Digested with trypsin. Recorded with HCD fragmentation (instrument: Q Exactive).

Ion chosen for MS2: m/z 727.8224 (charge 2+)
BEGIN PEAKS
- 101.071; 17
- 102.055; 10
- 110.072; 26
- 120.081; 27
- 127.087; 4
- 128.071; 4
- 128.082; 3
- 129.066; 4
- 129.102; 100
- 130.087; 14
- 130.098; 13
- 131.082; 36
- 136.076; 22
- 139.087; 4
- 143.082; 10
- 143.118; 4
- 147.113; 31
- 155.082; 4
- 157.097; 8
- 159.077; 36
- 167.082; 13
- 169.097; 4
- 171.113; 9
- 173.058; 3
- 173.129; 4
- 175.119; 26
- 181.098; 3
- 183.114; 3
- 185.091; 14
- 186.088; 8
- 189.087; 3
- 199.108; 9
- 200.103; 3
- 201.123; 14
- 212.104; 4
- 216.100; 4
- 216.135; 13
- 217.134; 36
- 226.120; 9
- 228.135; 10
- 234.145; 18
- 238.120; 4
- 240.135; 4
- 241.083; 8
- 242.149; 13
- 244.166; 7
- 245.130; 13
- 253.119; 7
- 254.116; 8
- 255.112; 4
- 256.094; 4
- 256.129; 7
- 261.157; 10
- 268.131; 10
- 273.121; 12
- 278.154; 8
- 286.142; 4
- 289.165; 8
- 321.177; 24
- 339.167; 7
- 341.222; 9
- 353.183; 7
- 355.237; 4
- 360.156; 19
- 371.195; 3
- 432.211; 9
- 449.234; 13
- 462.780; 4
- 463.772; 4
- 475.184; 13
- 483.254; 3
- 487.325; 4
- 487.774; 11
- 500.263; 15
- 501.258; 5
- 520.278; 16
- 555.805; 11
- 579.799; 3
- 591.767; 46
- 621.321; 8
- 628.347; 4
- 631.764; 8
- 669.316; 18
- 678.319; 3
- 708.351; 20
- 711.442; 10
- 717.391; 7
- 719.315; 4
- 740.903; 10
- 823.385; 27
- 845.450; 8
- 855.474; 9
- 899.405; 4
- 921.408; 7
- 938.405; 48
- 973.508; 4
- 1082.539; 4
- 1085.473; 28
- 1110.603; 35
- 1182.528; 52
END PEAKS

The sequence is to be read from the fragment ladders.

Charge 2+ and m/z 727.8224 put the neutral mass of the precursor at 1453.630 Da.

y series, C-terminal end first, starting from the mass of water plus a proton (19.018):
y1 147.113: +128.095 = K
y2 234.145: +87.032 = S
y3 321.177: +87.032 = S
y4 449.234: +128.057 = Q
y5 520.278: +71.044 = A
y6 621.321: +101.043 = T
y7 708.351: +87.030 = S
y8 823.385: +115.034 = maybe D
y9 938.405: +115.020 = D
y10 1085.473: +147.068 = F
y11 1182.528: +97.055 = P
MH+ exceeds the last y ion by 272.11, corresponding to a gap that this step does not resolve

The b series goes from the N-terminus, and its starting value is a proton (1.007):
b2 159.077: +158.070 = possibly A + S, or G + T
b3 273.121: +114.044 = N

From these steps alone: {158.070}NPFD{115.034}STAQSSK.

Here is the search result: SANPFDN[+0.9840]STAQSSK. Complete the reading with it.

SA weighs 158.069, for the gap of 158.070.
N[+0.9840] weighs 115.027, for the gap of 115.034.
The peptide's calculated mass is 1453.632 Da.

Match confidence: high, 99%
Peak assignments: 101.071 is immonium Q | 120.081 is immonium F | 129.102 is y1-H2O | 130.087 is y1-NH3 | 131.082 is a2 | 147.113 is y1 | 159.077 is b2 | 216.135 is y2-H2O | 234.145 is y2 | 255.112 is b3-H2O | 256.094 is b3-NH3 | 273.121 is b3 | 321.177 is y3 | 360.156 is int. PFD | 432.211 is y4-NH3 | 449.234 is y4 | 475.184 is int. PFDN[+0.9840] | 520.278 is y5 | 591.767 is y11^2 | 621.321 is y6 | 708.351 is y7 | 719.315 is prec-NH3^2 | 823.385 is y8 | 938.405 is y9 | 1085.473 is y10 | 1182.528 is y11